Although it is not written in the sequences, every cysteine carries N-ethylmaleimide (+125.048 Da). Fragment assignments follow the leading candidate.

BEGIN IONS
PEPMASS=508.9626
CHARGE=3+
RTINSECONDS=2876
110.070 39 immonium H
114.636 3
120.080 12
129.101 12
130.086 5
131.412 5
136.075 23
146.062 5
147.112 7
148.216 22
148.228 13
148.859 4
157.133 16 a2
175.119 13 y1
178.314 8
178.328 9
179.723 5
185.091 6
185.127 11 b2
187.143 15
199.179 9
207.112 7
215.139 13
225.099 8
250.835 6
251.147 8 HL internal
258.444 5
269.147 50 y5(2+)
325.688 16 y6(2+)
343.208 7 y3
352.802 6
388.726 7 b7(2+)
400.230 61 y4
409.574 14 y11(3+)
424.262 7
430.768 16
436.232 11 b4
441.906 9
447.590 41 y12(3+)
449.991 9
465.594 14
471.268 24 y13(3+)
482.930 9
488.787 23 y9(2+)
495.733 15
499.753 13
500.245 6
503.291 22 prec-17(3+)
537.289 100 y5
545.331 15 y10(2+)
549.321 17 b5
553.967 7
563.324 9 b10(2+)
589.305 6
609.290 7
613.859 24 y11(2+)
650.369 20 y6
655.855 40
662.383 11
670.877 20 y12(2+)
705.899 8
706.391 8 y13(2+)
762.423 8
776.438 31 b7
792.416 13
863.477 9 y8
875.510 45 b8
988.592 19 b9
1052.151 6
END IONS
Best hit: LANHLINVLHGPAR (confident, 99%)
Mods: none
Molecular formula: C68H113N23O17
Precursor mass error: -1.6 ppm
Intensity explained: 62%
Cleavages seen: 12 of 13
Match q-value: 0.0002
Measured neutral mass: 1523.866 Da
Order not fixed by the main ion series: P12-A13

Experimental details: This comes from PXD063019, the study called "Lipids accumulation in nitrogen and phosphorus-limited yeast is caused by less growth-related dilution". The study covers Yarrowia lipolytica and Rhodotorula toruloides. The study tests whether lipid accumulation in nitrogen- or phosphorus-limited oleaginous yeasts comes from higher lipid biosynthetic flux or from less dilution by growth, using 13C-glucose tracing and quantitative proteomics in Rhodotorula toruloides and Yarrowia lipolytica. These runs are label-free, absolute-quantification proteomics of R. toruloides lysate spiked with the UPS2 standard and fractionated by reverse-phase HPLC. Recorded for this sample: strain: IFO0880; material: cells; method: label-free data-dependent acquisition, Orbitrap Fusion Lumos. Digestion of the proteins employed trypsin. Peptide fragmentation: HCD.